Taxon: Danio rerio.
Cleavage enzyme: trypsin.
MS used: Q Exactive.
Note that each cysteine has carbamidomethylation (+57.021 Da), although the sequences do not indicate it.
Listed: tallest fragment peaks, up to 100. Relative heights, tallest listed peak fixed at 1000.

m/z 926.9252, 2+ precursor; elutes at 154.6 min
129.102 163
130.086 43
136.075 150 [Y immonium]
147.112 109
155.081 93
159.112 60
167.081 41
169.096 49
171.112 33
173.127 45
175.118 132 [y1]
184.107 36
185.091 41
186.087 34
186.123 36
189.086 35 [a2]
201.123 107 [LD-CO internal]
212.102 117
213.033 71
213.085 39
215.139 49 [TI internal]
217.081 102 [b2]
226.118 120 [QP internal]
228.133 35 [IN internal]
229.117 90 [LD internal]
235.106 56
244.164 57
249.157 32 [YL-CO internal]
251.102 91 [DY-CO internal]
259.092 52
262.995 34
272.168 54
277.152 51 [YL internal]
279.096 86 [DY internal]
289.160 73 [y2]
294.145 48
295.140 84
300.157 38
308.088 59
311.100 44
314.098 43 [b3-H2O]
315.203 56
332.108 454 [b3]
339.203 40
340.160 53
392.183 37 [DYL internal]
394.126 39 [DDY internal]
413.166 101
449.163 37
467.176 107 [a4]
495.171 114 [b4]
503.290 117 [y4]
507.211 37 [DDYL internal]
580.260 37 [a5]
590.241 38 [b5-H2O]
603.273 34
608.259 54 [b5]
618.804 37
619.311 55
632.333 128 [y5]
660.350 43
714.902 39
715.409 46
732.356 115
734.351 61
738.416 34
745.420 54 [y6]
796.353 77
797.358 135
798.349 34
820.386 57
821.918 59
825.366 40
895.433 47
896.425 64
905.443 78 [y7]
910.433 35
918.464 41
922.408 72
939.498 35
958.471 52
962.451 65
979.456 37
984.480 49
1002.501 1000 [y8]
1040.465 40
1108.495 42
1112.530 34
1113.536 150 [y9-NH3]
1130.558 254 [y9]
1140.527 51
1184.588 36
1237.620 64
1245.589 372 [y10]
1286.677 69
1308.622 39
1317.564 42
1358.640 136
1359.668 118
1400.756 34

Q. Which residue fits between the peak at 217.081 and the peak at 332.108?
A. The step is 115.027; aspartate (D) has residue mass 115.027 and matches it.

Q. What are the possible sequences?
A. TDDYLDQPCIETINR
Match confidence: confident

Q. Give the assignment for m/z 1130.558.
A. The peak at m/z 1130.558 is assigned to y9, which represents the last 9 residues (QPCIETINR), charge 1+.

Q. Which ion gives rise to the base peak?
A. m/z 1002.501: y8, the last 8 residues (PCIETINR), charge 1+.

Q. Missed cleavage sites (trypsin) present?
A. It has none.

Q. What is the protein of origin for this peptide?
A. Rab GDP dissociation inhibitor (gdi2, Q7ZVL9), residues 194 to 208.